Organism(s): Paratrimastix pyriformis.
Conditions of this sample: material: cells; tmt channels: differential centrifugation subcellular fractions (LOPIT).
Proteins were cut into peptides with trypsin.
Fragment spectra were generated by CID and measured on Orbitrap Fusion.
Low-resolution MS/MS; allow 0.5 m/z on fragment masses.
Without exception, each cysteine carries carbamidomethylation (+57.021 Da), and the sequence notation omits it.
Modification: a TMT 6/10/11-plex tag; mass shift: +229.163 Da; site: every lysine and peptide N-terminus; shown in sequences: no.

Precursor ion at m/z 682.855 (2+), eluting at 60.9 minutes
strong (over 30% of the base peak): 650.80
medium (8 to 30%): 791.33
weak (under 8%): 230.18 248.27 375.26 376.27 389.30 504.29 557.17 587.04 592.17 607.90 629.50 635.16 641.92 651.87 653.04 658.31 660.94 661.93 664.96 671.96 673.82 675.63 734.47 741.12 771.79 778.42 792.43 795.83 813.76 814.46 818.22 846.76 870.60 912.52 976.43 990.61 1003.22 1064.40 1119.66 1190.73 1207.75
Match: AGLNM[+15.9949]EDTIR
Estimated confidence: 90%
Formula: C53[13C]4H98N15[15N]O20S
Monoisotopic mass: 1363.6969 Da
Explained intensity: 9%
Bond coverage: 1 of 9
Source protein: 2-hydroxy-3-oxopropionate reductase (PAPYR_5753, A0ABQ8UJZ9)
Organism: Paratrimastix pyriformis
Residues whose order the peaks leave open: A1-D7, T8-R10
Ions assigned: 389.30 = y3; 673.82 = precursor-H2O++; 976.43 = b7